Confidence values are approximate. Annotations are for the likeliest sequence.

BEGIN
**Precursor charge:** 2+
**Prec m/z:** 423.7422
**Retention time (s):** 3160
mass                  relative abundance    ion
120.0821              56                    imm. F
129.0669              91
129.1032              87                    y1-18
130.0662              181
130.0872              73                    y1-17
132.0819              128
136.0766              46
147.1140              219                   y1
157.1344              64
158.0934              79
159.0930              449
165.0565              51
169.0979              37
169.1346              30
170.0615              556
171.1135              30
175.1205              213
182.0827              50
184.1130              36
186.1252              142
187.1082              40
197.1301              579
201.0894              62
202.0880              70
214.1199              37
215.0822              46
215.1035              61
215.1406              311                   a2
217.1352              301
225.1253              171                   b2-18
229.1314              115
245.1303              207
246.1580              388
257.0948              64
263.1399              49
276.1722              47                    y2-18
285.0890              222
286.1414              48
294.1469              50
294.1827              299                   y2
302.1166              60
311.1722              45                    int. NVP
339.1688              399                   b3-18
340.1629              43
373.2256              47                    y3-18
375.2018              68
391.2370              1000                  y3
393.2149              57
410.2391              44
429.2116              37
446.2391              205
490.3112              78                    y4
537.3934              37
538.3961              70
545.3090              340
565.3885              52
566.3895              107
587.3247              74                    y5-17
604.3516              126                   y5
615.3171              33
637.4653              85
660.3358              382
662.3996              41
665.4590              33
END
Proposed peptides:
#1 EINVPFK (prob. 99%)
Formula: C40H63N9O11
Error: +6.1 ppm
Intensity explained: 33%
Bonds covered: 5 of 6

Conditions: Proteolysis: trypsin. Acquisition details: instrument Orbitrap Fusion Lumos, fragmentation HCD.